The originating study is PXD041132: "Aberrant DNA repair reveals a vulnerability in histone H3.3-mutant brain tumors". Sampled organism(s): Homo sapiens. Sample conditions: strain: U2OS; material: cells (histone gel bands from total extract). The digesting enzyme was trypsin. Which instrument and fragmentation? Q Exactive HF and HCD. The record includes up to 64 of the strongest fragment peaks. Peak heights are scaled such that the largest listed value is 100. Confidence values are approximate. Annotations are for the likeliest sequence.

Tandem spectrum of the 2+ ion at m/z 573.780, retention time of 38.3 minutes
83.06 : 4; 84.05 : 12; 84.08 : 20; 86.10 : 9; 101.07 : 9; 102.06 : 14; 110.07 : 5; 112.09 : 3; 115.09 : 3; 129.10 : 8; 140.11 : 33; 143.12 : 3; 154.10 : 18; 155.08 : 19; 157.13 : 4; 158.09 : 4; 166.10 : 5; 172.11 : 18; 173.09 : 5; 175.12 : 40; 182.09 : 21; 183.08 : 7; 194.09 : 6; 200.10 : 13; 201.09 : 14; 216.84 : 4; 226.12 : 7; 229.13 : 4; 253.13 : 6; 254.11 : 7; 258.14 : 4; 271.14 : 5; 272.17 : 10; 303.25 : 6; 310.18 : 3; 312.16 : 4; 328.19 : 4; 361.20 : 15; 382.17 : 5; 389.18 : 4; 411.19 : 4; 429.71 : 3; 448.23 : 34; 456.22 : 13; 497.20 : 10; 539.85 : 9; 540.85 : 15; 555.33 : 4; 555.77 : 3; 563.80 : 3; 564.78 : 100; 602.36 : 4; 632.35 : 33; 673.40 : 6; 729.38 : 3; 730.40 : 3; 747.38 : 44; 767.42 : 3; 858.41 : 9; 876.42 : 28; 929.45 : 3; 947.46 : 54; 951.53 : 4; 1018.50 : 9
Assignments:
175.12: y1
361.20: y2
448.23: y3
632.35: y4
747.38: y5
876.42: y6
947.46: y7
1018.50: y8
200.10: b2
271.14: b3
158.09: y1-NH3
729.38: y5-H2O
858.41: y6-H2O
429.71: y6-H2O^2
929.45: y7-H2O
182.09: b2-H2O
183.08: b2-NH3
253.13: b3-H2O
254.11: b3-NH3
382.17: b4-H2O
497.20: b5-H2O
101.07: a1
172.11: a2
564.78: p-H2O^2
173.09: int(AE-CO)
201.09: int(AE)
84.05: immonium E-H2O
102.06: immonium E
112.09: immonium R-NH3
Peptide: QAAEDK[Propionyl]SWR
Reliability: 0.90
Elemental formula: C49H75N15O17
Monoisotopic mass: 1145.5465 Da
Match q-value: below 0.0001